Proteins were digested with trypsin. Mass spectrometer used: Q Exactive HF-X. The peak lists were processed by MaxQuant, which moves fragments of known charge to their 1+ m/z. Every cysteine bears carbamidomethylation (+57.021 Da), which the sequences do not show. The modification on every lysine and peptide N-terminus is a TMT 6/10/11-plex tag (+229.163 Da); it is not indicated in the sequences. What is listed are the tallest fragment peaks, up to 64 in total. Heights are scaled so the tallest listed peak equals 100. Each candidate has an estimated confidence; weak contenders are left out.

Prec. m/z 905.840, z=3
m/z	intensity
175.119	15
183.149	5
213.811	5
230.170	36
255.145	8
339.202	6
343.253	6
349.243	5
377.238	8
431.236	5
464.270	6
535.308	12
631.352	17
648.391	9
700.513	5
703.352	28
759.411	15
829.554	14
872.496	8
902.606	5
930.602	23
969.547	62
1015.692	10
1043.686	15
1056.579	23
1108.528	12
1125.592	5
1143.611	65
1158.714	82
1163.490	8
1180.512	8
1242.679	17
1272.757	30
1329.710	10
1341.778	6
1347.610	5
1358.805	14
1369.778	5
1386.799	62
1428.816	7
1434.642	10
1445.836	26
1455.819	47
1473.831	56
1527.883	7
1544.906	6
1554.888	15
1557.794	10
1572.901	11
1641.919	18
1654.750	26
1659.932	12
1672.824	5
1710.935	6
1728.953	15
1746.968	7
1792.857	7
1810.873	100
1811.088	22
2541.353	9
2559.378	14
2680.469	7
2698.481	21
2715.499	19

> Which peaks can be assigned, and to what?
y1 = 175.119, y3 = 431.236, y5 = 631.352, y6 = 759.411, y7 = 872.496, y8 = 969.547, y9 = 1056.579, y10 = 1143.611, y11 = 1242.679, y12 = 1329.710, y14 = 1557.794, y15 = 1672.824, b1 = 343.253, b2 = 700.513, b3 = 829.554, b4 = 930.602, b5 = 1043.686, b6 = 1158.714, b7 = 1272.757, b8 = 1386.799, b9 = 1473.831, b10 = 1572.901, b11 = 1659.932, b12 = 1746.968, y10-H2O = 1125.592, b8-NH3 = 1369.778, b9-H2O = 1455.819, b10-H2O = 1554.888, b11-H2O = 1641.919, b12-H2O = 1728.953, a4 = 902.606, a5 = 1015.692, a8 = 1358.805, a9 = 1445.836, a10 = 1544.906, precursor = 2715.499, internal PLQ = 339.202, cleaved tag = 230.170

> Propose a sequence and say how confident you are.
LKETIDNNSVSSPLQSLQQR
Est. probability: 99%
Other contenders: nothing close

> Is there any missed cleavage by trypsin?
1 left uncut: after K2.

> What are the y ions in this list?
y1, y3, y5, y6, y7, y8, y9, y10, y11, y12, y14 and y15.

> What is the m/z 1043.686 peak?
The signal at m/z 1043.686 is annotated b5: the first 5 residues (LKETI), charge 1+.

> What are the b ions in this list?
b1, b2, b3, b4, b5, b6, b7, b8, b9, b10, b11 and b12.